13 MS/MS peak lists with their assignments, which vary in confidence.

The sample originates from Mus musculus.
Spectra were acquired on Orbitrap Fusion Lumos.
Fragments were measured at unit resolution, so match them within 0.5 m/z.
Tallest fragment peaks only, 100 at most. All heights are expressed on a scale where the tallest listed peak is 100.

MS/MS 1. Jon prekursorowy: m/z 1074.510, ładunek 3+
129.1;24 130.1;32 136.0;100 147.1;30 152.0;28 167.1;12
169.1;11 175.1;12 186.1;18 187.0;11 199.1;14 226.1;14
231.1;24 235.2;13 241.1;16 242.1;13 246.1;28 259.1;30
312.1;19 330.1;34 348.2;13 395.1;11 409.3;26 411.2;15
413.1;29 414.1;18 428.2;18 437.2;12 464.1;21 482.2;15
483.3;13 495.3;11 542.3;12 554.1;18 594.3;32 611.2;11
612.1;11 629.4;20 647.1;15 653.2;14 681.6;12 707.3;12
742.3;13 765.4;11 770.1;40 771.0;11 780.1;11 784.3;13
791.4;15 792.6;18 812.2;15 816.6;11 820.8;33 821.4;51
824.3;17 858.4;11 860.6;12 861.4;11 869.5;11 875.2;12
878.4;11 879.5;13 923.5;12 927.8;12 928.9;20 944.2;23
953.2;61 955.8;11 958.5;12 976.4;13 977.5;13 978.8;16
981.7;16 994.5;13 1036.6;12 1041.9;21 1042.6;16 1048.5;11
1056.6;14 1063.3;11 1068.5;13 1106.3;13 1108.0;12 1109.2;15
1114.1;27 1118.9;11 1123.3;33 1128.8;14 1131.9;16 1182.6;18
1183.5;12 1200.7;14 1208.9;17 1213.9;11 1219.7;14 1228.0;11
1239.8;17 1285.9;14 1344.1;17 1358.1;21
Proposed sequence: EEATSELPGAERPGRPASS[Phospho]PQDATIGQYVK, probability 70%; alternatively EEATSELPGAERPGRPAS[Phospho]SPQDATIGQYVK, probability 25%
Same sequence; the site is what is uncertain.
What each peak is under the best match: 147.1 (y1), 246.1 (y2), 409.3 (y3), 594.3 (y5), 707.3 (y6), 879.5 (y8), 994.5 (y9), 1219.7 (y11), 821.4 (y15++), 770.1 (y21+++), 259.1 (b2), 330.1 (b3), 875.2 (b17++), 129.1 (y1-H2O), 241.1 (b2-H2O), 312.1 (b3-H2O), 413.1 (b4-H2O), 742.3 (b7-H2O), 953.2 (b19-H3PO4++), 1123.3 (b22-H3PO4++), 1358.1 (b27-H3PO4++), 130.1 (b2++ or y1-NH3), 791.4 (y7-NH3 or b15++), 976.4 (y18++ or y9-H2O), 1068.5 (parent-H2O+++), 136.0 (imm. Y)

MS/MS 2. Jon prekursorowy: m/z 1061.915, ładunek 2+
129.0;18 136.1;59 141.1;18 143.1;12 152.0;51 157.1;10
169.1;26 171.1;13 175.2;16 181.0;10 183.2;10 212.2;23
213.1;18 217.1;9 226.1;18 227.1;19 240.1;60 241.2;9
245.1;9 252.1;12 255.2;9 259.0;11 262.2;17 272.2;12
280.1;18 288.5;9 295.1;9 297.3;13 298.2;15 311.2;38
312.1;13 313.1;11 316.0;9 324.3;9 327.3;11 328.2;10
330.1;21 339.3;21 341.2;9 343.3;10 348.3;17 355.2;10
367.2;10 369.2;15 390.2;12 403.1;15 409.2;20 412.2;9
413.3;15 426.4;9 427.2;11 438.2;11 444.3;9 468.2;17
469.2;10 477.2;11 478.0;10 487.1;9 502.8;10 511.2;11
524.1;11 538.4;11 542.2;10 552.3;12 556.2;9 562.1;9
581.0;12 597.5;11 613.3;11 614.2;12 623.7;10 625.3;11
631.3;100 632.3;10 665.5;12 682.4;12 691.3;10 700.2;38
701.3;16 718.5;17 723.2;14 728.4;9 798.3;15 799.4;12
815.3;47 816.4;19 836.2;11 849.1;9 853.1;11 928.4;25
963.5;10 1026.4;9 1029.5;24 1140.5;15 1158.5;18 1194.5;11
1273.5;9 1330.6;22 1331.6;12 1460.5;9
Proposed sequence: VAS[Phospho]VEEGDETLDS[Phospho]PGSQSR, probability 98%
Formula: C78H129N23O42P2 | Explained intensity: 37%
What each peak is: 175.2 (y1), 262.2 (y2), 390.2 (y3), 477.2 (y4), 631.3 (y6), 798.3 (y7), 1026.4 (y9), 171.1 (b2), 157.1 (y1-H2O), 245.1 (y2-NH3), 613.3 (y6-H2O), 700.2 (y7-H3PO4), 815.3 (y8-H3PO4), 928.4 (y9-H3PO4), 1029.5 (y10-H3PO4), 1158.5 (y11-H3PO4), 1273.5 (y12-H3PO4), 1330.6 (y13-H3PO4), 240.1 (b3-H3PO4), 339.3 (b4-H3PO4), 468.2 (b5-H3PO4), 143.1 (a2), 409.2 (a4), 632.3 (y6 M+1), 701.3 (y7-H3PO4 M+1), 816.4 (y8-H3PO4 M+1), 1331.6 (y13-H3PO4 M+1)

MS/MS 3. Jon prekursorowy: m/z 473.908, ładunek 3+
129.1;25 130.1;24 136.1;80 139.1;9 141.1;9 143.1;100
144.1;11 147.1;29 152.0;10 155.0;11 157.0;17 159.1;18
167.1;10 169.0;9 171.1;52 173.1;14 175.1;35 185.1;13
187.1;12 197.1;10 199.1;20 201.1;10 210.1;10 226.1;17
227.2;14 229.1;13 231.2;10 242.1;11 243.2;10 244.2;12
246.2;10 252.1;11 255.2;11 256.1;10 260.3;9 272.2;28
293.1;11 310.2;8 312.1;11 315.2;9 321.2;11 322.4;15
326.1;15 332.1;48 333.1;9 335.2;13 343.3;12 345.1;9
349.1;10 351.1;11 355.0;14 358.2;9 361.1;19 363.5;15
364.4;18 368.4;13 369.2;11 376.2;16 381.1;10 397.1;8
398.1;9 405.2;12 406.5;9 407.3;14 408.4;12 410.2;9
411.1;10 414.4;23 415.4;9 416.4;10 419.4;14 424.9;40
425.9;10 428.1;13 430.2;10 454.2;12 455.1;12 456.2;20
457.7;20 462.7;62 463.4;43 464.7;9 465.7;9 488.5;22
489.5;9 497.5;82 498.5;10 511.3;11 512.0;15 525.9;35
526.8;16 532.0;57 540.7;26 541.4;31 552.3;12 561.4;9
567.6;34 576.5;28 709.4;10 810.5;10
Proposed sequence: GLASS[Phospho]PTGGALRPR, probability 85%; alternatively GLAS[Phospho]SPTGGALRPR, probability 15%
Same sequence; the site is what is uncertain.
Formula: C56H99N20O21P | Explained intensity: 27%
What each peak is under the best match: 175.1 (y1), 272.2 (y2), 428.1 (y3), 541.4 (y4), 414.4 (y8++), 462.7 (y9++), 171.1 (b2), 242.1 (b3), 376.2 (b8++), 497.5 (y10-H3PO4++), 525.9 (b12-H3PO4++), 143.1 (a2)

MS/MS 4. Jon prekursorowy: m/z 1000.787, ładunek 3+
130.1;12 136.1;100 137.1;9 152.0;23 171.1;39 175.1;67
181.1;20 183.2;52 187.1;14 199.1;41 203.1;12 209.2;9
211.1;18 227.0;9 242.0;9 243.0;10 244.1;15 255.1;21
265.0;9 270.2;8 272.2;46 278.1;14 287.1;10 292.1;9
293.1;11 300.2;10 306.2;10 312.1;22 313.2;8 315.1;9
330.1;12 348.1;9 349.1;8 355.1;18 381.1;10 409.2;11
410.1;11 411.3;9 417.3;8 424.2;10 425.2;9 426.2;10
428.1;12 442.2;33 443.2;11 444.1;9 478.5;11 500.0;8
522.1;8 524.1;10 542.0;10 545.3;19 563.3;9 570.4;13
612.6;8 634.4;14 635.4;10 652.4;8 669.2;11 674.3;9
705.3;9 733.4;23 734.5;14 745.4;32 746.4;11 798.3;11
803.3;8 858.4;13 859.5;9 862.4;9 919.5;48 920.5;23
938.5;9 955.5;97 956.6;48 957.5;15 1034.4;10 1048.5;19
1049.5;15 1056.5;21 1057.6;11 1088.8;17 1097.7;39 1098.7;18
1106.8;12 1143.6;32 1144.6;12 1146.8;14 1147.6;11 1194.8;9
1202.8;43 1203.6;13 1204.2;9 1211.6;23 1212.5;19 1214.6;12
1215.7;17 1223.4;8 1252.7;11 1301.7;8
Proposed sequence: MAPTPIPTRS[Phospho]PSDS[Phospho]STASTPIAEQIER, probability 10%; alternatively MAPT[Phospho]PIPTRS[Phospho]PSDSSTASTPIAEQIER, probability 10%; alternatively MAPT[Phospho]PIPTRSPS[Phospho]DSSTASTPIAEQIER, probability 10%; alternatively MAPT[Phospho]PIPTRSPSDS[Phospho]STASTPIAEQIER, probability 10%
Same sequence; the site is what is uncertain.
What each peak is under the best match: 175.1 (y1), 417.3 (y3), 209.2 (y3++), 545.3 (y4), 674.3 (y5), 745.4 (y6), 858.4 (y7), 955.5 (y8), 1056.5 (y9), 1143.6 (y10), 1214.6 (y11), 203.1 (b2), 300.2 (b3), 287.1 (y2-NH3), 938.5 (y8-NH3), 1211.6 (b11-H2O), 272.2 (a3), 746.4 (y6 M+1), 859.5 (y7 M+1), 956.6 (y8 M+1), 1057.6 (y9 M+1), 1144.6 (y10 M+1)

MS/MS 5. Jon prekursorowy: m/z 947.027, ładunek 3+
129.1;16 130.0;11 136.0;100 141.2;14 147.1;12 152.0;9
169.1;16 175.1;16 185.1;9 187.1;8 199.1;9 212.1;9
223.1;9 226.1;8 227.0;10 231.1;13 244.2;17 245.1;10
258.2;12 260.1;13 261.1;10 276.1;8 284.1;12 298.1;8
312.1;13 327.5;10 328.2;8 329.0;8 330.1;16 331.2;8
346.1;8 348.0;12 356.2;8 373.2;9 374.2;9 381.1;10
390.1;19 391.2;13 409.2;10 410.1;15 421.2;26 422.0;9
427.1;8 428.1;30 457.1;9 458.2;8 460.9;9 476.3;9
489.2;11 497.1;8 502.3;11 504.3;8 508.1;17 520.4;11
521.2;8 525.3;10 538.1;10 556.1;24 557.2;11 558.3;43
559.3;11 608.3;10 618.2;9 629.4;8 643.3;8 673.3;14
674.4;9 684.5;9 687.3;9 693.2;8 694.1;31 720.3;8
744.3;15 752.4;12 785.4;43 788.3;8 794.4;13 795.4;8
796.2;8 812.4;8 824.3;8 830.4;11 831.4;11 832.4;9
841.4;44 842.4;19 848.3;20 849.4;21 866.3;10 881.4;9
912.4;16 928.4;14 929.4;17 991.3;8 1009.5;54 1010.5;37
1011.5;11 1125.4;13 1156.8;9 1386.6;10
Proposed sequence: S[Phospho]YSRFEEEDDDDDFPAPADGYYR, probability 75%; alternatively SYS[Phospho]RFEEEDDDDDFPAPADGYYR, probability 25%
Same sequence; the site is what is uncertain.
What each peak is under the best match: 175.1 (y1), 558.3 (y4), 673.3 (y5), 744.3 (y6), 841.4 (y7), 421.2 (y7++), 912.4 (y8), 1009.5 (y9), 1386.6 (y12), 694.1 (y12++), 866.3 (y15++), 824.3 (y7-NH3), 752.4 (b6-H3PO4), 881.4 (b7-H3PO4), 390.1 (a3), 136.0 (imm. Y), 559.3 (y4 M+1), 1010.5 (y9 M+1)

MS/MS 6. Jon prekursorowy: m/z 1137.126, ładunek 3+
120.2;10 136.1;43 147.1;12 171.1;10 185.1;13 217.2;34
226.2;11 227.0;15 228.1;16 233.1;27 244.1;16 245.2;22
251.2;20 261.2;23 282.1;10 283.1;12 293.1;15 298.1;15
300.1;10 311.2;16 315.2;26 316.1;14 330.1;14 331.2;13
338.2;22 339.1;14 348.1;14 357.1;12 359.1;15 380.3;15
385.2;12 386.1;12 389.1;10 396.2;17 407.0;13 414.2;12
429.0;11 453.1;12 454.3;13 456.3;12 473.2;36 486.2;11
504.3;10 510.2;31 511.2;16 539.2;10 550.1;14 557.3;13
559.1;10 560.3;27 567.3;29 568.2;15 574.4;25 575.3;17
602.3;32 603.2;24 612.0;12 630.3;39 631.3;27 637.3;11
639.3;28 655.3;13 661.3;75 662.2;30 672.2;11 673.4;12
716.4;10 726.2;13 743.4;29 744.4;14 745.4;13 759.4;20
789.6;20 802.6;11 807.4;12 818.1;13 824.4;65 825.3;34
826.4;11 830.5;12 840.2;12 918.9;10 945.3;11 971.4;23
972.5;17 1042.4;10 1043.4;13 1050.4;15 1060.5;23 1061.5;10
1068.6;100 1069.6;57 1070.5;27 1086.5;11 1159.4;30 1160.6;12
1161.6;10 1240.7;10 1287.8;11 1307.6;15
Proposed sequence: YESLHISDDVFGESGPDS[Phospho]GGNPFYSTSAAS[Phospho]R, probability 50%; alternatively YESLHISDDVFGES[Phospho]GPDSGGNPFYSTSAAS[Phospho]R, probability 40%
Same sequence; the site is what is uncertain.
What each peak is under the best match: 672.2 (y6), 759.4 (y7), 293.1 (b2), 630.3 (b5), 743.4 (b6), 1060.5 (b9), 1159.4 (b10), 244.1 (y2-H3PO4), 315.2 (y3-H3PO4), 396.2 (y3-NH3), 574.4 (y6-H3PO4), 655.3 (y6-NH3), 661.3 (y7-H3PO4), 824.4 (y8-H3PO4), 971.4 (y9-H3PO4), 1068.6 (y10-H3PO4), 602.3 (a5), 380.3 (y7++ or b3), 473.2 (y5-H3PO4 or b8++), 136.1 (imm. Y), 662.2 (y7-H3PO4 M+1), 744.4 (b6 M+1), 825.3 (y8-H3PO4 M+1), 972.5 (y9-H3PO4 M+1), 1061.5 (b9 M+1), 1069.6 (y10-H3PO4 M+1), 1160.6 (b10 M+1)

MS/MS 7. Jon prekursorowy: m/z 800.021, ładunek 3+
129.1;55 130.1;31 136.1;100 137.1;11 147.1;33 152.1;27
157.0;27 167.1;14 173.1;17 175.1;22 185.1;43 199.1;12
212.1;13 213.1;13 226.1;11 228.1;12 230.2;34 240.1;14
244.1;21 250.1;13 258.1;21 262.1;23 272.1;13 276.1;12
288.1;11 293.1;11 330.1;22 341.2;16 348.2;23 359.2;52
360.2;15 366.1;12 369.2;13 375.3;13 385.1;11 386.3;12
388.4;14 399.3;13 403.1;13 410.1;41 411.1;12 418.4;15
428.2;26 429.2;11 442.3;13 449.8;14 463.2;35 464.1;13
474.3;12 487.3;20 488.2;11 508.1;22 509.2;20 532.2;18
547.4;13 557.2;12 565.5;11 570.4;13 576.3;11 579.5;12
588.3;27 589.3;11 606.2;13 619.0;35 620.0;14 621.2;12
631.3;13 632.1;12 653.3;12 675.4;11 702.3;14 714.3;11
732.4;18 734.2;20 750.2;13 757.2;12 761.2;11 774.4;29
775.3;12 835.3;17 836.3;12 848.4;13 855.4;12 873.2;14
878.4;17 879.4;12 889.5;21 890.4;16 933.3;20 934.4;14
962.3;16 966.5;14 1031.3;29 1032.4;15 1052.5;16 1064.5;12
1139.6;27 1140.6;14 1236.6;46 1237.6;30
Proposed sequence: KES[Phospho]T[Phospho]PSTASLPSYDSVTKPDK, probability 50%; alternatively KESTPS[Phospho]T[Phospho]ASLPSYDSVTKPDK, probability 10%; alternatively KEST[Phospho]PS[Phospho]TASLPSYDSVTKPDK, probability 10%; alternatively KEST[Phospho]PST[Phospho]ASLPSYDSVTKPDK, probability 5%
Same sequence; the site is what is uncertain.
What each peak is under the best match: 147.1 (y1), 262.1 (y2), 359.2 (y3), 487.3 (y4), 588.3 (y5), 774.4 (y7), 889.5 (y8), 1052.5 (y9), 1139.6 (y10), 1236.6 (y11), 619.0 (y11++), 675.4 (y12++), 258.1 (b2), 213.1 (b3++), 606.2 (b4), 962.3 (b8), 129.1 (y1-H2O), 341.2 (y3-H2O), 240.1 (b2-H2O), 1031.3 (b9-H2O), 1064.5 (b10-H3PO4), 230.2 (a2), 570.4 (y10++ or y5-H2O), 136.1 (imm. Y), 360.2 (y3 M+1), 589.3 (y5 M+1), 775.3 (y7 M+1), 1032.4 (b9-H2O M+1), 1140.6 (y10 M+1), 1237.6 (y11 M+1)

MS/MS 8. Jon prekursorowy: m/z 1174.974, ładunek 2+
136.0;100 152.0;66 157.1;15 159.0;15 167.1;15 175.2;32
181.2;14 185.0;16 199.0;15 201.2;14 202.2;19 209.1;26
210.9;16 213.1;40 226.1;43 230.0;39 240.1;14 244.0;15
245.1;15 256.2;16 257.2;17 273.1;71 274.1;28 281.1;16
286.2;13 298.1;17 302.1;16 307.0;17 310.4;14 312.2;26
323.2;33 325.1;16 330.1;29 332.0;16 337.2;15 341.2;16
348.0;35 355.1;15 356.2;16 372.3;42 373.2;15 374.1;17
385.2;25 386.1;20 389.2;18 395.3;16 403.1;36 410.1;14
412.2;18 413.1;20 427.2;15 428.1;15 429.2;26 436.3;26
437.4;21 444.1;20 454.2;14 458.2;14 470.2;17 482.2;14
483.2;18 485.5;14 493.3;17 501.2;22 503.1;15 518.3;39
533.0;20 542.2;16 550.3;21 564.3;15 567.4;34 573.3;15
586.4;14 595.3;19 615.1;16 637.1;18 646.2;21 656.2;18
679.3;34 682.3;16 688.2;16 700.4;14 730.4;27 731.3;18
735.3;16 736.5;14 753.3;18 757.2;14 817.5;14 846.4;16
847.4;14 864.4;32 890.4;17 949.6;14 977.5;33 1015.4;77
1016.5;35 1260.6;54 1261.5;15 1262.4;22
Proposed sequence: no reliable match

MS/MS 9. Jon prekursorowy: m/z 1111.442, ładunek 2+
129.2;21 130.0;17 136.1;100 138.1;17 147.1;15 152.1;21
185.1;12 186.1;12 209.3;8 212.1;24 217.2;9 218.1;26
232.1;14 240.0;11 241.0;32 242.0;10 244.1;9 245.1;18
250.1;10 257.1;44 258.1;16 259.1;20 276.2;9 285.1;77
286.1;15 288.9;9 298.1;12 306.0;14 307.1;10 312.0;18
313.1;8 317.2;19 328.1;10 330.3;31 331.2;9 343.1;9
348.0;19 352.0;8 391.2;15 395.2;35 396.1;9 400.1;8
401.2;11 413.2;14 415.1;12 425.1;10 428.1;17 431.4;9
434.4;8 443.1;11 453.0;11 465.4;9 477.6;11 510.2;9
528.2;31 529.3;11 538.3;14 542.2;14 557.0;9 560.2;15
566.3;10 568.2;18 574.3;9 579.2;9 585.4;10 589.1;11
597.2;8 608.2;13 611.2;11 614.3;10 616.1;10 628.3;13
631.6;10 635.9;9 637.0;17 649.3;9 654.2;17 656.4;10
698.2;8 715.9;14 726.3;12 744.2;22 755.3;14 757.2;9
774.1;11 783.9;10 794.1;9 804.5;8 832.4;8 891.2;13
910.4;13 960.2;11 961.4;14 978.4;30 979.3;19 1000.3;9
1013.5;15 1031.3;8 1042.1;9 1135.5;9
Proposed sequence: no peptide assigned

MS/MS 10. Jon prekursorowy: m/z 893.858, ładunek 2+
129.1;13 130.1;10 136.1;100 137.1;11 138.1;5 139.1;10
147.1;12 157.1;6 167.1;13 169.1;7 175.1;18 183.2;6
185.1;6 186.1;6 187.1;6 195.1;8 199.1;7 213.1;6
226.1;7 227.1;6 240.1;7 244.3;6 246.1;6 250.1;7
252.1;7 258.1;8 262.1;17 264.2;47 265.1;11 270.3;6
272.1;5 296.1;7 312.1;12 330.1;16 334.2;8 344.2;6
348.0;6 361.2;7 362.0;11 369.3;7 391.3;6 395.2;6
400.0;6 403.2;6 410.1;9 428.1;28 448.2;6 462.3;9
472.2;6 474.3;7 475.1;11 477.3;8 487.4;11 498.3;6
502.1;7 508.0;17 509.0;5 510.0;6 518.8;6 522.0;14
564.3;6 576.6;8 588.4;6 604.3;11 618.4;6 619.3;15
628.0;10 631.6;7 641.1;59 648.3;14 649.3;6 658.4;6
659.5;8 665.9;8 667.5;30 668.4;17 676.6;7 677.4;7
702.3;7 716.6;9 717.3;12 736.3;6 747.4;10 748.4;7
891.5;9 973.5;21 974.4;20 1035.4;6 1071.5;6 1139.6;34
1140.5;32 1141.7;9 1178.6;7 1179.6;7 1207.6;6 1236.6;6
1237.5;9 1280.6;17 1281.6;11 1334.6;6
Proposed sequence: STS[Phospho]PPPS[Phospho]PEVWAESR, probability 50%; alternatively ST[Phospho]SPPPS[Phospho]PEVWAESR, probability 25%; alternatively S[Phospho]TSPPPS[Phospho]PEVWAESR, probability 20%
Same sequence; the site is what is uncertain.
What each peak is under the best match: 175.1 (y1), 262.1 (y2), 391.3 (y3), 462.3 (y4), 648.3 (y5), 747.4 (y6), 973.5 (y8), 487.4 (y8++), 1140.5 (y9), 1237.5 (y10), 1334.6 (y11), 716.6 (y12++), 157.1 (y1-H2O), 522.0 (y9-H3PO4++), 1139.6 (y10-H3PO4), 1236.6 (y11-H3PO4), 667.5 (y12-H3PO4++), 258.1 (b3-H3PO4), 619.3 (a6 or y10++), 649.3 (y5 M+1), 1141.7 (y9 M+1)

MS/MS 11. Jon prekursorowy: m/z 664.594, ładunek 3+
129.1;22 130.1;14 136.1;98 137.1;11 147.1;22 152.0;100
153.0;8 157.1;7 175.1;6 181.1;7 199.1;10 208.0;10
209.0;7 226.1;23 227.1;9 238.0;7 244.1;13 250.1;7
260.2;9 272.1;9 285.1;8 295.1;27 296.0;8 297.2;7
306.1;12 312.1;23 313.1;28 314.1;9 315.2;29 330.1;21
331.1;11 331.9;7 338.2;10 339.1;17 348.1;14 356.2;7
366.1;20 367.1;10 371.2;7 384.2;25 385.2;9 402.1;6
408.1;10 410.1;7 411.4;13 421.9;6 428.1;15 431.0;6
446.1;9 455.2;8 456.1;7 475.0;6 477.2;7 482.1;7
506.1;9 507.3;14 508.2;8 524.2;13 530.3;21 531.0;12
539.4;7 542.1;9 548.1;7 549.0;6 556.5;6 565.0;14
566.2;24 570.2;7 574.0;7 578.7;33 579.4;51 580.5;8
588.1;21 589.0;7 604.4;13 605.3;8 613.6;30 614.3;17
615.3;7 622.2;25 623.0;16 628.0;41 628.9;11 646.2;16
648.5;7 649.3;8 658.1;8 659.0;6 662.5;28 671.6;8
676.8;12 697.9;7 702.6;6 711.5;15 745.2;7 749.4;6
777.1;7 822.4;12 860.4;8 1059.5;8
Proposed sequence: ENSAAPS[Phospho]PGRPQS[Phospho]AS[Phospho]PAK, probability 99%
Formula: C72H121N24O36P3 | Explained intensity: 25%
What each peak is: 147.1 (y1), 315.2 (y3), 482.1 (y4), 244.1 (b2), 402.1 (b4), 570.2 (b6), 129.1 (y1-H2O), 622.2 (y6-H3PO4), 226.1 (b2-H2O), 313.1 (b3-H2O), 588.1 (b12-H3PO4++), 671.6 (b13-H3PO4++), 384.2 (y4-H3PO4 or b4-H2O), 455.2 (y5-H3PO4 or b5-H2O), 524.2 (b10++ or b11-H3PO4++), 531.0 (y10-H3PO4++ or y14+++), 579.4 (y11-H3PO4++ or y10++), 628.0 (b12-H2O++ or y11++)

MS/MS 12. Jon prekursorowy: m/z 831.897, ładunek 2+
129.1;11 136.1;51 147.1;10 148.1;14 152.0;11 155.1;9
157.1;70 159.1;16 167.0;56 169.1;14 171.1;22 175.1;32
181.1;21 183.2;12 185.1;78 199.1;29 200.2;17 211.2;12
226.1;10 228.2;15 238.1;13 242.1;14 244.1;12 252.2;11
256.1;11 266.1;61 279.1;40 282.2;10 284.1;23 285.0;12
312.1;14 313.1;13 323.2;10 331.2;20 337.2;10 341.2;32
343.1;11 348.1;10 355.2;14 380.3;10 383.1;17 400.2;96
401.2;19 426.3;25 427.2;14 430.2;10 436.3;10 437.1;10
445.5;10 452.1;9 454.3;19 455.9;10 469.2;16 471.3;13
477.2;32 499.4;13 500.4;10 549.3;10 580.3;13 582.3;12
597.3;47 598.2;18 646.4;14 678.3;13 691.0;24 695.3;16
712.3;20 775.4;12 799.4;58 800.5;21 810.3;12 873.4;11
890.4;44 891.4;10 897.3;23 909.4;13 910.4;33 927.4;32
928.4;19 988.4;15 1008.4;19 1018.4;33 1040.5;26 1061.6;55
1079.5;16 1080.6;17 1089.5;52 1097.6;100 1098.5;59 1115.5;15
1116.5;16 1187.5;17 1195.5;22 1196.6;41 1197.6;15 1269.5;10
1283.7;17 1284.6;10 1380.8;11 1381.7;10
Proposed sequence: ALPSVGLQSDQS[Phospho]PQR, probability 99%
Formula: C66H112N21O27P | Explained intensity: 46%
What each peak is: 175.1 (y1), 400.2 (y3), 695.3 (y5), 810.3 (y6), 897.3 (y7), 1195.5 (y10), 185.1 (b2), 282.2 (b3), 469.2 (y4-H3PO4), 597.3 (y5-H3PO4), 678.3 (y5-NH3), 712.3 (y6-H3PO4), 799.4 (y7-H3PO4), 927.4 (y8-H3PO4), 1008.4 (y8-NH3), 1040.5 (y9-H3PO4), 1097.6 (y10-H3PO4), 1196.6 (y11-H3PO4), 1283.7 (y12-H3PO4), 1380.8 (y13-H3PO4), 167.0 (b2-H2O), 1079.5 (b11-NH3), 341.2 (a4), 157.1 (a2 or y1-H2O), 549.3 (y4-H2O or y10-H3PO4++), 401.2 (y3 M+1), 598.2 (y5-H3PO4 M+1), 800.5 (y7-H3PO4 M+1), 928.4 (y8-H3PO4 M+1), 1098.5 (y10-H3PO4 M+1), 1197.6 (y11-H3PO4 M+1), 1284.6 (y12-H3PO4 M+1)

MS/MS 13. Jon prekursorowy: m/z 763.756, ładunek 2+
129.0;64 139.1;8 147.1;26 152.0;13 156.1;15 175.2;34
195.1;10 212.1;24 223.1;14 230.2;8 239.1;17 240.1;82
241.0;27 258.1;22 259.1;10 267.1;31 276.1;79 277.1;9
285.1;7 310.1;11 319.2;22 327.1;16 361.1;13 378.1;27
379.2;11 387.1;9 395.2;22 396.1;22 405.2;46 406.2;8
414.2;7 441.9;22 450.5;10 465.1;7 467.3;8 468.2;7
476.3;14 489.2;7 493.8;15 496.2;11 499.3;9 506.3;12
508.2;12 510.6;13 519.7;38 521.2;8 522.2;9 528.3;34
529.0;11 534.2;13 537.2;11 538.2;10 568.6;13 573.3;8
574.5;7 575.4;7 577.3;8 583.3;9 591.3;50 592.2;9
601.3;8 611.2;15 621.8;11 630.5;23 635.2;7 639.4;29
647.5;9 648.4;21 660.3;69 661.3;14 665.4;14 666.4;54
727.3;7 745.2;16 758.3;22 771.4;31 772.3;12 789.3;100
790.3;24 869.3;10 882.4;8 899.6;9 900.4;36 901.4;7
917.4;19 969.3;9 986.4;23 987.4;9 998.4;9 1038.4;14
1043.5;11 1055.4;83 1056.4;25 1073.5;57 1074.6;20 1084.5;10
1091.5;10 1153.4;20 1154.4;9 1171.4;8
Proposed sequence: EQS[Phospho]SQES[Phospho]GEETR, probability 60%; alternatively EQSS[Phospho]QES[Phospho]GEETR, probability 40%
Same sequence; the site is what is uncertain.
What each peak is under the best match: 175.2 (y1), 276.1 (y2), 405.2 (y3), 534.2 (y4), 591.3 (y5), 758.3 (y6), 508.2 (y8++), 635.2 (y10++), 258.1 (b2), 573.3 (y5-H2O), 660.3 (y6-H3PO4), 789.3 (y7-H3PO4), 869.3 (y7-H2O), 917.4 (y8-H3PO4), 998.4 (y8-NH3), 1171.4 (y10-H3PO4), 240.1 (b2-H2O), 327.1 (b3-H3PO4), 414.2 (b4-H3PO4), 1153.4 (b10-H3PO4), 230.2 (a2), 406.2 (y3 M+1), 592.2 (y5 M+1), 661.3 (y6-H3PO4 M+1), 790.3 (y7-H3PO4 M+1), 1154.4 (b10-H3PO4 M+1)